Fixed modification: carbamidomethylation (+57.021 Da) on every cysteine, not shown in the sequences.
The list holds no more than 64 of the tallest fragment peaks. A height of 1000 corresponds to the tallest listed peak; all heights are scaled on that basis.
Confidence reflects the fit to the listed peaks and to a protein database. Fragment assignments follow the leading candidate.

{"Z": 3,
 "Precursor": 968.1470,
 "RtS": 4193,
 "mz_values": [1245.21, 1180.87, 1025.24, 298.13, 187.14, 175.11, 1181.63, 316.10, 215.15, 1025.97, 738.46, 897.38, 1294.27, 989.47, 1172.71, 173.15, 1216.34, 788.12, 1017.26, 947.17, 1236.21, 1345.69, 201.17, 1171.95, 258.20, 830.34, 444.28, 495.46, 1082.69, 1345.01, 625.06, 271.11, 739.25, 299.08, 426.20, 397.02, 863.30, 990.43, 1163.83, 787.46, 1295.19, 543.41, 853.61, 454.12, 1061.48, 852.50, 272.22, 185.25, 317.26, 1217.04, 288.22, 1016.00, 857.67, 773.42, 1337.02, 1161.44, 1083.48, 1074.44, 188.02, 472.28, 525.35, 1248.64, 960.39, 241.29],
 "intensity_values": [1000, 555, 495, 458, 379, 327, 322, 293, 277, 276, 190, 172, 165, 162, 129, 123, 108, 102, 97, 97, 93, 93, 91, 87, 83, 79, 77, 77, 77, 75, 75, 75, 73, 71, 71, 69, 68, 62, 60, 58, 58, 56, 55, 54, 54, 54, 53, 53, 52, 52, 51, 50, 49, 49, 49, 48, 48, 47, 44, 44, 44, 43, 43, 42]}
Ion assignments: 175.11 [y1]; 738.46 [y6]; 852.50 [y7]; 989.47 [y8]; 1161.44 [y10]; 1248.64 [y11]; 1025.24 [y18^2]; 1082.69 [y19^2]; 1180.87 [y21^2]; 1216.34 [y22^2]; 1294.27 [y24^2]; 215.15 [b2]; 316.10 [b3]; 472.28 [b5]; 543.41 [b6]; 1025.97 [b20^2]; 1016.00 [y18-H2O^2]; 298.13 [b3-H2O]; 525.35 [b6-H2O]; 1017.26 [b20-H2O^2]; 187.14 [a2]; 288.22 [a3]; 444.28 [a5]; 990.43 [y8+i]
Leading candidate: DVTVGAPVDMRPFAVVSGDHNPIHTDR
Posterior probability: 0.90
Could also be: nothing close
Modified residues: none
Chemical formula: C125H196N38O40S
Intensity explained: 52%
Bond coverage: 12 of 26
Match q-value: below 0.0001
Species: Mycolicibacterium smegmatis
Measured neutral mass: 2901.419 Da

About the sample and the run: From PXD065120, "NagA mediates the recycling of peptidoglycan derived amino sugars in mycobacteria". Sample from Mycolicibacterium smegmatis. Sample conditions: material: whole cells; medium: Middlebrook 7H9; time: mid-exponential phase (OD600 0.8); genotype: wild type. enzyme=trypsin. The peptides were measured on Orbitrap Fusion. Expect fragment mass errors of up to 0.5 m/z.